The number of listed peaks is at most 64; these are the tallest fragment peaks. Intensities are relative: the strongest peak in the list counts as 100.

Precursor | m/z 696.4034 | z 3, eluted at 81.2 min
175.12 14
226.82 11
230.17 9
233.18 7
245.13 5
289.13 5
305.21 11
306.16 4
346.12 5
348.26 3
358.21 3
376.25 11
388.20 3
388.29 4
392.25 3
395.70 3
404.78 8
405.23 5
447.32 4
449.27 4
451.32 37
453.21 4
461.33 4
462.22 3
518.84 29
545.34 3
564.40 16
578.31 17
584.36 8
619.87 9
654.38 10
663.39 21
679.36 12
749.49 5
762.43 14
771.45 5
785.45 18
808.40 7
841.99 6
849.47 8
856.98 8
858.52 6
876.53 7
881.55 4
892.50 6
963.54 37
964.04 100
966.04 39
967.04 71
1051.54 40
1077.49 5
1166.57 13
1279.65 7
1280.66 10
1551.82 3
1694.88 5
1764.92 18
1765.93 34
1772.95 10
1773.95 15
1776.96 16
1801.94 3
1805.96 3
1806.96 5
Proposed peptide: [TMTpro]-AK[TMTpro]IDMASPFIVMR, 99%
Share of listed intensity explained: 32% | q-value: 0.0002 | Observed mass: 2086.188 Da | Order not shown by the fragments: P8-F9
Peak annotations:
  175.12 y1 +R
  306.16 y2 +M
  405.23 y3 +V
  762.43 y6 +PFI
  849.47 y7 +S
  1051.54 y9 +MA
  1166.57 y10 +D
  1279.65 y11 +I
  376.25 b1 +[TMTpro]-A
  404.78 b2++ +K[TMTpro]
  461.33 b3++ +I
  518.84 b4++ +D
  584.36 b5++ +M
  619.87 b6++ +A
  663.39 b7++ +S
  785.45 b9++ +PF
  841.99 b10++ +I
  289.13 y2-NH3
  388.20 y3-NH3
  654.38 b7-H2O++
  348.26 a1
  358.21 PFI internal
  305.21 cleaved tag
  1280.66 y11 isotope

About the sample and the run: Digestion of the proteins employed trypsin. Source instrument: Orbitrap Fusion Lumos.